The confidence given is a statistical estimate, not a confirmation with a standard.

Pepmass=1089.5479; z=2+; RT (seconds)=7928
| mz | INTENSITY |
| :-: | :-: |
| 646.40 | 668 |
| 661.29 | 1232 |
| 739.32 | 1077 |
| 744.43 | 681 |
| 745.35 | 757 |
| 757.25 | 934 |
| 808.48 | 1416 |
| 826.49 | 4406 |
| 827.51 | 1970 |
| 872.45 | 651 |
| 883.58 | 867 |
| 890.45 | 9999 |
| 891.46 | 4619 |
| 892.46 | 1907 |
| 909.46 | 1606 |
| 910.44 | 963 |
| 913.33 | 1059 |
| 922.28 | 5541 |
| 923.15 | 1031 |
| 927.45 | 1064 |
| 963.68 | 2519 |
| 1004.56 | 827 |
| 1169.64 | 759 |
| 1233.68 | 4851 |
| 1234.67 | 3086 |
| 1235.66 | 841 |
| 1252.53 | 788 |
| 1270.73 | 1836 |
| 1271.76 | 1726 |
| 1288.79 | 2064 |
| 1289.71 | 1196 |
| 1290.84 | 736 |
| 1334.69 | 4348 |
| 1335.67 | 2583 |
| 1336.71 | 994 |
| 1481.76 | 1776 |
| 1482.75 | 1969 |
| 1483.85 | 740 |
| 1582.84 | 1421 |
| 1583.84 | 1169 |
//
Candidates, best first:
  FSTPYTFTFPVPM(ox)ISIEGK, probability 90%
Modified residues: oxidation on M13
Theoretical neutral mass: 2177.0755 Da
Mass error: +2.6 ppm
Source protein: Lipoprotein (B9G79_03730, A0A1Z3N5Q1)
Location: 159-177
Species: Bdellovibrio bacteriovorus
Stretches of unproven order: F1-T3, P4-Y5, F9-V11, P12-M13, I14-K19
Peak identities: 646.40 y6 | 826.49 b7-H2O | 827.51 b7-H2O isotope | 872.45 y8-H2O | 890.45 y8 | 891.46 y8 isotope | 922.28 y16++ | 927.45 b8-H2O | 963.68 y17-H2O++ | 1233.68 y11 | 1234.67 y11 isotope | 1334.69 y12 | 1335.67 y12 isotope | 1481.76 y13 | 1482.75 y13 isotope | 1582.84 y14 | 1583.84 y14 isotope

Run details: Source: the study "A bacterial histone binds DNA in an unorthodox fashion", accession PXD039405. Sample details: organism: Bdellovibrio bacteriovorus; material: cells; extract: sucrose gradient top fraction (soluble cytosolic proteins); method: LTQ Orbitrap Velos, CID, 120 min stepped gradient. The proteins underwent trypsin digestion. Fragmented by CID. Fragment tolerance: 0.5 m/z.